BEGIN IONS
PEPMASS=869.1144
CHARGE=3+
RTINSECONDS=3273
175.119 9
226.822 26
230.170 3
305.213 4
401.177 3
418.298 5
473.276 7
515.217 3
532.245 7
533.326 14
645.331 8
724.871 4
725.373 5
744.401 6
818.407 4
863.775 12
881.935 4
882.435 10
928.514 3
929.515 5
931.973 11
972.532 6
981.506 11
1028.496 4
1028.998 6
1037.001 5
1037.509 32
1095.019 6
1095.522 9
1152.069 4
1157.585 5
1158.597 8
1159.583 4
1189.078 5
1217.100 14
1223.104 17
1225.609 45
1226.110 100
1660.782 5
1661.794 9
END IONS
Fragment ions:
175.119 y1 +R
532.245 y5
645.331 y6 +I
744.401 y7 +V
1157.585 y11
1660.782 y15
1037.001 y19 2+
418.298 b1 +[TMTpro]-L
533.326 b2 +D
473.276 b6 2+
724.871 b10 2+
881.935 b13 2+ +GEQ
401.177 y3-NH3
515.217 y5-NH3
1028.496 y19-NH3 2+
928.514 b6-NH3
305.213 intact tag
725.373 b10 2+ 13C
1028.998 y19-NH3 2+ 13C
1661.794 y15 13C
Best hit: [TMTpro]-LDQAGRPYNEGEQVVIGGNER
Conf.: 90%
Modifications: a TMTpro tag on the N-terminus
Formula: C104[13C]7H178N32[15N]2O38
Mass error: -0.1 ppm
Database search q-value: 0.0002
Precursor neutral mass: 2604.321 Da

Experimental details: Digestion protease: trypsin. The instrument was Orbitrap Fusion Lumos.